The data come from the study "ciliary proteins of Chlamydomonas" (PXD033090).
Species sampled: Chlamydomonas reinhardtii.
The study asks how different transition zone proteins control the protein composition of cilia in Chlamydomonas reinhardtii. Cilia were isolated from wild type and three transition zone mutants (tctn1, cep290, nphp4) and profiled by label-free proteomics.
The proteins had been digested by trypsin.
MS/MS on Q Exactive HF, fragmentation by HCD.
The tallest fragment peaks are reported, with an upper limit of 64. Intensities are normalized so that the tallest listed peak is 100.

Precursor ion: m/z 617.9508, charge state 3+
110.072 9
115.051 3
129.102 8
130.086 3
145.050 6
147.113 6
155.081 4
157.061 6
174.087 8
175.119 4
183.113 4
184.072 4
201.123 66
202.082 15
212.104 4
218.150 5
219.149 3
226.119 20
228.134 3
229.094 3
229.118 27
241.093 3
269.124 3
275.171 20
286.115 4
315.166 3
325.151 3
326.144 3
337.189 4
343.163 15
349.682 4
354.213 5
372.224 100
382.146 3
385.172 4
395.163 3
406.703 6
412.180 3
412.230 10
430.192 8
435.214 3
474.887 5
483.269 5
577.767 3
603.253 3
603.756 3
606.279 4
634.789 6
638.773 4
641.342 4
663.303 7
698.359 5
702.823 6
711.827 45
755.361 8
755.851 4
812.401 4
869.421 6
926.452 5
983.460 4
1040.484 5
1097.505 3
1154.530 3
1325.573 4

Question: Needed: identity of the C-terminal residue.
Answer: K, lysine.

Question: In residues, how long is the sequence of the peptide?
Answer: 24 residues in total.

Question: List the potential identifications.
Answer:
1. DLNSPGGGGGGGGGGGGGTAHGAK (99%)

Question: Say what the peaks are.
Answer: a2+ = 201.123, y20++ = 711.827, b2+ = 229.118, y3+ = 275.171, b3+ = 343.163, int(NS) = 202.082, y4+ = 412.230, H immonium = 110.072, b4+ = 430.192, y1-H2O+ = 129.102, int(NS-CO) = 174.087, y19++ = 663.303, y1+ = 147.113, y10++ = 406.703, y20-H2O++ = 702.823, y18++ = 634.789, y11+ = 869.421, y8+ = 698.359, y2+ = 218.150, y12+ = 926.452, y14+ = 1040.484, y5+ = 483.269, y7+ = 641.342, y13+ = 983.460, y10+ = 812.401, int(PG) = 155.081, y17++ = 606.279, y8++ = 349.682, int(PGG) = 212.104, int(NS-H2O) = 184.072, int(PGGG) = 269.124, y11++ = 435.214, y16++ = 577.767, int(GG) = 115.051, int(GGGG) = 229.094, int(PGGGG) = 326.144, b3-H2O+ = 325.151, a3+ = 315.166, y15+ = 1097.505, b4-H2O+ = 412.180, int(LN) = 228.134, y16+ = 1154.530, y1-NH3+ = 130.086